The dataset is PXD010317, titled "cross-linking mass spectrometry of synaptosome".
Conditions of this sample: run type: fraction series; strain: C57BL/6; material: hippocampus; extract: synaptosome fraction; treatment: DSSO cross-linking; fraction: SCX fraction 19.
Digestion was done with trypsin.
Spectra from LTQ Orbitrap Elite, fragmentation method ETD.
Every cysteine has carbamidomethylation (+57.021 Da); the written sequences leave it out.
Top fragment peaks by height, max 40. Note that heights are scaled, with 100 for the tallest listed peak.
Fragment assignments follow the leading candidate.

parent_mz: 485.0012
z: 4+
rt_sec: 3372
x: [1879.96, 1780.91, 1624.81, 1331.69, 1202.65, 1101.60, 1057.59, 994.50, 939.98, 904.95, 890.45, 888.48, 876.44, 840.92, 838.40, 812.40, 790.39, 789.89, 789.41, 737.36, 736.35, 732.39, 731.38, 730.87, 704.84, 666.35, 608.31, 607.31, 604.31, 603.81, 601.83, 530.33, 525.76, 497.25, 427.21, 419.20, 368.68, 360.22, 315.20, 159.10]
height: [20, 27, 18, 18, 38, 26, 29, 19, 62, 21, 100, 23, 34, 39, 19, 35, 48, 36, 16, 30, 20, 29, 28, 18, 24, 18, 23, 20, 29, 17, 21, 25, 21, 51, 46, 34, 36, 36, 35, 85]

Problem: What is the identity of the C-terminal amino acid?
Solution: Arginine, R.

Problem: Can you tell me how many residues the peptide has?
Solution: Its length is 18 residues.

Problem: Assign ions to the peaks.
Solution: {"z1": 159.10, "z2": 315.20, "c4": 360.22, "z5 2+": 368.68, "z6 2+": 419.20, "z7 2+": 497.25, "z8 2+": 525.76, "c6": 530.33, "c13 2+": 601.83, "z10 2+": 603.81, "z4": 607.31, "z4+H": 608.31, "c14 2+": 666.35, "z12 2+": 704.84, "c15 2+": 730.87, "c8-H": 731.38, "c8": 732.39, "z5": 736.35, "z5+H": 737.36, "c9": 789.41, "z14 2+": 789.89, "z14 2+ isotope": 790.39, "c16 2+": 812.40, "z6+H": 838.40, "c10": 888.48, "c17 2+": 890.45, "z7+H": 994.50, "c12": 1101.60, "c13": 1202.65, "c14": 1331.69}

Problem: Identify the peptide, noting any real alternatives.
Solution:
* LGATVADSGVGRTEEYRR [99%]

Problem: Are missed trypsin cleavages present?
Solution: The peptide has 2, after R12 and R17.

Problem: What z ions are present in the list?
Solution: z1, z2, z4, z5, z6, z7, z8, z10, z12 and z14.

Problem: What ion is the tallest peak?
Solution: Peak m/z 890.45 -> c17 2+: the first 17 residues (LGATVADSGVGRTEEYR), charge 2+.

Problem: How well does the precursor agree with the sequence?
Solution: We calculate m/z 485.0013, so the error is -0.3 ppm.